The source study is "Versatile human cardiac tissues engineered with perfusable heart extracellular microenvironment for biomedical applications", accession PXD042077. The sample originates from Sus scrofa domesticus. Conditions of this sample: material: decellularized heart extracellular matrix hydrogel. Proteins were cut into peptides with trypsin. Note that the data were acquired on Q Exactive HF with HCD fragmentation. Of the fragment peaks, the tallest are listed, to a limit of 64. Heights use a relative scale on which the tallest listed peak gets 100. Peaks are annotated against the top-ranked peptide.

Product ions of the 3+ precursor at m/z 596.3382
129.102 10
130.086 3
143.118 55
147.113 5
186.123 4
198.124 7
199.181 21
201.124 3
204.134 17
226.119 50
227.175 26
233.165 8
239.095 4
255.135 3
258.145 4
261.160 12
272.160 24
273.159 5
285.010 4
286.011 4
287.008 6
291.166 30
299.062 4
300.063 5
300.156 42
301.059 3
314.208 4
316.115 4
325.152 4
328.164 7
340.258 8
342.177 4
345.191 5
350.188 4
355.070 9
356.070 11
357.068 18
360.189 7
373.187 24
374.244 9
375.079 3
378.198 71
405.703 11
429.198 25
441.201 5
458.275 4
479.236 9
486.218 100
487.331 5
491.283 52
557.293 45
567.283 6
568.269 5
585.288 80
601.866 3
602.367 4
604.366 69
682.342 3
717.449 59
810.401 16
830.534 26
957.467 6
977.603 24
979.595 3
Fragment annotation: 129.102 = y1-H2O | 130.086 = y1-NH3 | 143.118 = a1 | 147.113 = y1 | 186.123 = y2-H2O | 198.124 = internal-PQ-CO | 199.181 = internal-LI-CO | 201.124 = internal-IS | 204.134 = y2 | 226.119 = internal-PQ | 227.175 = internal-LI | 233.165 = internal-FL-CO | 261.160 = internal-FL | 272.160 = a2 | 273.159 = y3-H2O | 291.166 = y3 | 300.156 = b2 | 314.208 = internal-LIS | 316.115 = internal-EEG | 340.258 = internal-LIL | 360.189 = y4-H2O | 373.187 = internal-PQF | 374.244 = internal-FLI | 378.198 = y4 | 429.198 = b3 | 486.218 = b4 | 487.331 = internal-FLIL | 491.283 = y5 | 557.293 = a5 | 567.283 = b5-H2O | 585.288 = b5 | 601.866 = y11++ | 602.367 = y11++ isotope | 604.366 = y6 | 682.342 = b6 | 717.449 = y7 | 810.401 = b7 | 830.534 = y8 | 957.467 = b8 | 977.603 = y9
ID: (+57.02)-IEEGVPQFLILISSGK [75%]
Observed mass: 1785.993 Da